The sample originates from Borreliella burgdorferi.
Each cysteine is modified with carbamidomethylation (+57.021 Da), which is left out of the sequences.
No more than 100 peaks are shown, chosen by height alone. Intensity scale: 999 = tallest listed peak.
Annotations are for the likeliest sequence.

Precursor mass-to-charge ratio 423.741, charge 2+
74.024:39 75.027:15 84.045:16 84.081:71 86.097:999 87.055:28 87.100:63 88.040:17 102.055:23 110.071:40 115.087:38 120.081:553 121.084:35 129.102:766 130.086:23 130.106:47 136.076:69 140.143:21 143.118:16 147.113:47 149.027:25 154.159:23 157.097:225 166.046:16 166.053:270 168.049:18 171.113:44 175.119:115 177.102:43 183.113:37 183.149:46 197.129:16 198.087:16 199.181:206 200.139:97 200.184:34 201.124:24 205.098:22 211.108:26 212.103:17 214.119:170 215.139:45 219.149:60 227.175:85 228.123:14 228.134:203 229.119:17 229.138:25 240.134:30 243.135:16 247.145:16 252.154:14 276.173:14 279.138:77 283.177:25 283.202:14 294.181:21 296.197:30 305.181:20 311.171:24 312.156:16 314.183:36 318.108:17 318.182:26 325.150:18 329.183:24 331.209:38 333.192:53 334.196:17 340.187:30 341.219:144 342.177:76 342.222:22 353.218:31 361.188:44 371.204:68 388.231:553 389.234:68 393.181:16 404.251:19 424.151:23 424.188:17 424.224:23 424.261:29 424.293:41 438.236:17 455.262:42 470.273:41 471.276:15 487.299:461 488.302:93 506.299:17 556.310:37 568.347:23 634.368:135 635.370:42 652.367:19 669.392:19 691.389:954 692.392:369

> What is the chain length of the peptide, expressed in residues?
8 residues.

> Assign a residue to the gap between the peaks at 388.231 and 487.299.
The residue matching the gap of 99.068 is valine (V), residue mass 99.068.

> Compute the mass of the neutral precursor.
845.467 Da, from (m/z − 1.00728) × 2.

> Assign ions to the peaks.
y1 +R = 175.119; y3 +GV = 331.209; y4 +G = 388.231; y5 +V = 487.299; y6 +F = 634.368; y7 +G = 691.389; y3-NH3 = 314.183; y4-NH3 = 371.204; y5-NH3 = 470.273; b3-H2O = 342.177; VG-CO internal = 129.102; VG internal = 157.097; GF-CO internal = 177.102; GF internal = 205.098; VGG internal = 214.119; FV-CO internal = 219.149; FV internal = 247.145; GFVG internal = 361.188; L/I immonium = 86.097; F immonium = 120.081; L/I immonium M+1 = 87.100; F immonium M+1 = 121.084; VG-CO internal M+1 = 130.106; y4 M+1 = 389.234; y5-NH3 M+1 = 471.276; y5 M+1 = 488.302; y6 M+1 = 635.370; y7 M+1 = 692.392

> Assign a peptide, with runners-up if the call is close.
(ac)-IGFVGGVR (prob. 0.90)